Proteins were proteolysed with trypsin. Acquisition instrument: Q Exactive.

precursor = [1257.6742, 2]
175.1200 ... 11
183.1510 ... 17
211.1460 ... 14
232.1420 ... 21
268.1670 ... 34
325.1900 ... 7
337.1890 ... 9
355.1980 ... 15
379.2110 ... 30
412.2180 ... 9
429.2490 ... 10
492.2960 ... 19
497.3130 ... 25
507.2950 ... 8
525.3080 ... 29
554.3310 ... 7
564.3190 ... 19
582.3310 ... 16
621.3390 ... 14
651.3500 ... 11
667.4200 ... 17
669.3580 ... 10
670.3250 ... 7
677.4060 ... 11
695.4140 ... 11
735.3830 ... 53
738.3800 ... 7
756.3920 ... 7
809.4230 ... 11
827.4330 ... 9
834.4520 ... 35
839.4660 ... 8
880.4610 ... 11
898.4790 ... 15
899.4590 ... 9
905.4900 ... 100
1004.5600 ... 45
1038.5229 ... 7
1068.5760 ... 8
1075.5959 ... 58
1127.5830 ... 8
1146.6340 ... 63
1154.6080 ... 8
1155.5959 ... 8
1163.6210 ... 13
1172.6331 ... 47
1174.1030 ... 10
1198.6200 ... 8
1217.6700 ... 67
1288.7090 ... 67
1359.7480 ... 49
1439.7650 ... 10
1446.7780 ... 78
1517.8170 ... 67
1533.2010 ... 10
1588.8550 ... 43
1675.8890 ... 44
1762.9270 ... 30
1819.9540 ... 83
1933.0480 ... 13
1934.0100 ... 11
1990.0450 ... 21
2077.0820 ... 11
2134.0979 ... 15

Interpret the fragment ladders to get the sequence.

A neutral mass of 2513.334 Da follows from the precursor at m/z 1257.6742 with charge 2+.

Starting from water plus a proton (19.018), the y series reads from the C-terminus:
y1 175.1200: +156.1022 = R
y2 232.1420: +57.0220 = G
y3 379.2110: +147.0690 = F
y4 492.2960: +113.0850 = L/I
y5 621.3390: +129.0430 = E
y6 735.3830: +114.0440 = N
y7 834.4520: +99.0690 = V
y8 905.4900: +71.0380 = A
y9 1004.5600: +99.0700 = V
y10 1075.5959: +71.0359 = A
y11 1146.6340: +71.0381 = A
y12 1217.6700: +71.0360 = A
y13 1288.7090: +71.0390 = A
y14 1359.7480: +71.0390 = A
y15 1446.7780: +87.0300 = S
y16 1517.8170: +71.0390 = A
y17 1588.8550: +71.0380 = A
y18 1675.8890: +87.0340 = S
y19 1762.9270: +87.0380 = S
y20 1819.9540: +57.0270 = G
y22 1990.0450: +170.0910 = possibly A + V, or G + L/I
y23 2077.0820: +87.0370 = S
y24 2134.0979: +57.0159 = G
Delta mass, final y ion to intact peptide (MH+): 380.24 = a stretch that the mass alone does not identify

b ladder from the N-terminus, baseline proton = 1.007:
b ion 268.1670: +267.1597 = a stretch that the mass alone does not identify
b ion 525.3080: +257.1410 = possibly E + K, or R + T
b ion 582.3310: +57.0230 = G
b ion 695.4140: +113.0830 = L/I
b ion 839.4660: +144.0520 = possibly G + S
b ion 1068.5760: +229.1100 = possibly Q + T
b ion 1439.7650: +371.1890 = a stretch that the mass alone does not identify

b 268.1670 plus y 2134.0979 differs from the neutral mass plus two protons by 113.08 = L/I

These steps get as far as [267.1597]LGSGLGSSAASAAAAAVAVNELFGR, leaving the gaps open. Leu and Ile weigh the same, so both are written L.

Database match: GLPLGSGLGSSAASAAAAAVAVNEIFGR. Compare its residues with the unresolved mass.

- GLP: calculated 267.158, observed 267.1597
Peptide mass: 2513.324 Da (calculated).

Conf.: 99%
Labelled peaks: 905.4900 = y8, 1819.9540 = y20, 1446.7780 = y15, 1217.6700 = y12, 1288.7090 = y13, 1517.8170 = y16, 1146.6340 = y11, 1075.5959 = y10, 735.3830 = y6, 1359.7480 = y14, 1172.6331 = y26(2+), 1004.5600 = y9, 1675.8890 = y18, 1588.8550 = y17, 834.4520 = y7, 268.1670 = b3, 1762.9270 = y19, 379.2110 = y3, 525.3080 = b6, 497.3130 = a6, 232.1420 = y2, 1990.0450 = y22, 492.2960 = y4, 564.3190 = b7-H2O, 667.4200 = a8, 183.1510 = int LP-CO, 582.3310 = b7, 355.1980 = int PLGS, 2134.0979 = y24, 211.1460 = int LP, 621.3390 = y5, 1163.6210 = y26-H2O(2+), 175.1200 = y1, 695.4140 = b8, 677.4060 = b8-H2O, 2077.0820 = y23, 1439.7650 = b18, 839.4660 = b10, 1068.5760 = b13, 507.2950 = b6-H2O, 554.3310 = a7